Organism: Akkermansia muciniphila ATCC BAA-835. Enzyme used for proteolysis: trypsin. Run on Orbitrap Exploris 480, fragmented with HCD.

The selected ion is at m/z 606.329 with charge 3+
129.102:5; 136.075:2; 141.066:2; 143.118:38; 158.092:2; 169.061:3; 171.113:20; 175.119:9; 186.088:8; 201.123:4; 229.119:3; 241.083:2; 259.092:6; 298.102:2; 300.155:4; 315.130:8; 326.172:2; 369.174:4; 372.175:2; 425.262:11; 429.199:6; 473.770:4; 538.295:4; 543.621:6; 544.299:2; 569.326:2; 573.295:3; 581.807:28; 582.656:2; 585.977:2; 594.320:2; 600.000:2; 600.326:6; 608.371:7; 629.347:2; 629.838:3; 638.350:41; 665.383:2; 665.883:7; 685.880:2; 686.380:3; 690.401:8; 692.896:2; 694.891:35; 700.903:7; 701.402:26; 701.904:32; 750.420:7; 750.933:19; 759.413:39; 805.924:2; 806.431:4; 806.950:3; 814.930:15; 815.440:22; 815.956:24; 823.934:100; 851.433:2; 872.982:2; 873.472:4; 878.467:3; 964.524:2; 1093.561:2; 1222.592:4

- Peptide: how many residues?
  Residues: 15.

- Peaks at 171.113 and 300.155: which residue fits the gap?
  The spacing of 129.042 matches glutamate (E), whose residue mass is 129.043.

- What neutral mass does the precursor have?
  1815.965 Da, obtained as 3 × (m/z − 1.00728).

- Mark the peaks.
  y1 +R (175.119), y3 +HL (425.262), y7²⁺ (473.770), y8²⁺ +E (538.295), y9²⁺ +S (581.807), y10²⁺ +I (638.350), y11²⁺ +I (694.891), y12²⁺ +E (759.413), y13²⁺ +E (823.934), y14²⁺ +V (873.472), b2 +AV (171.113), b3 +E (300.155), b4 +E (429.199), y1-NH3 (158.092), y6-H2O (815.440), y9-NH3²⁺ (573.295), y10-H2O²⁺ (629.347), y10-NH3²⁺ (629.838), y11-H2O²⁺ (685.880), y11-NH3²⁺ (686.380), y13-H2O²⁺ (814.930), a2 (143.118), p-H2O³⁺ (600.326), internal IS (201.123), internal VE (229.119), internal EE-H2O (241.083), internal EE (259.092), internal EEI (372.175)

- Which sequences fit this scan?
  AVEEIISELHRDHLR
Certainty: 99%

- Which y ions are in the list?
  y1, y3, y7, y8, y9, y10, y11, y12, y13 and y14.